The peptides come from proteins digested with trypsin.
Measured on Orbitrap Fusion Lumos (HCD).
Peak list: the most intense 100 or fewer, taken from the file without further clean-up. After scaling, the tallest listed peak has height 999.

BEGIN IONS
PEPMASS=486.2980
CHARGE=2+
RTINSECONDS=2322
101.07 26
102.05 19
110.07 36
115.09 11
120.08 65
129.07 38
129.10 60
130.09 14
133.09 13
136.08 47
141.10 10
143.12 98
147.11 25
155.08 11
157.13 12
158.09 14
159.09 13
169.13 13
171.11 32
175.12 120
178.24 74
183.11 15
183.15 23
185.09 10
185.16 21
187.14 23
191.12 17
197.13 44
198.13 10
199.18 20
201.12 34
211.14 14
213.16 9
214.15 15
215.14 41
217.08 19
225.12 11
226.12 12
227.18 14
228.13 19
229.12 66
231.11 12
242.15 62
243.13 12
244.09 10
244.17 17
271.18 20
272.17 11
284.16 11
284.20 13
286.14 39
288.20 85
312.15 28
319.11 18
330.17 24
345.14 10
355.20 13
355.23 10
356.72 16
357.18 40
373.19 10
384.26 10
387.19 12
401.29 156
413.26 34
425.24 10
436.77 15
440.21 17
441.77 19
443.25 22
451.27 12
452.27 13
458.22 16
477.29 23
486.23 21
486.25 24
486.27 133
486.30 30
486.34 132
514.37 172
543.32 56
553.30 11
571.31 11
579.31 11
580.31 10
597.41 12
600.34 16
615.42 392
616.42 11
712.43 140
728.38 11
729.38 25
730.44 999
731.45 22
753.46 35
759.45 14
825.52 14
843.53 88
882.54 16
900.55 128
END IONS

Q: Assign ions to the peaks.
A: {"101.07": "a1", "102.05": "Imm-E", "158.09": "y1-NH3", "175.12": "y1", "228.13": "b2", "271.18": "y2-NH3", "288.20": "y2", "312.15": "b3-NH3", "330.17": "int VTE", "384.26": "y3-NH3", "401.29": "y3", "413.26": "y7-H2O^2", "440.21": "b4-H2O", "443.25": "int VTEL", "458.22": "b4", "477.29": "prec-H2O^2", "514.37": "y4", "553.30": "b5-H2O", "571.31": "b5", "825.52": "y7-H2O", "843.53": "y7"}

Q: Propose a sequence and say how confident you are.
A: QVTELLLR
ID confidence: very likely
Next best: QVETLLLR (long shot)
The order of two neighbouring residues is in doubt.

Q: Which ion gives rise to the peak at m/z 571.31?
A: m/z 571.31 corresponds to b5, i.e. the first 5 residues (QVTEL), charge 1+.

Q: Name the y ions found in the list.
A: y1, y2, y3, y4 and y7.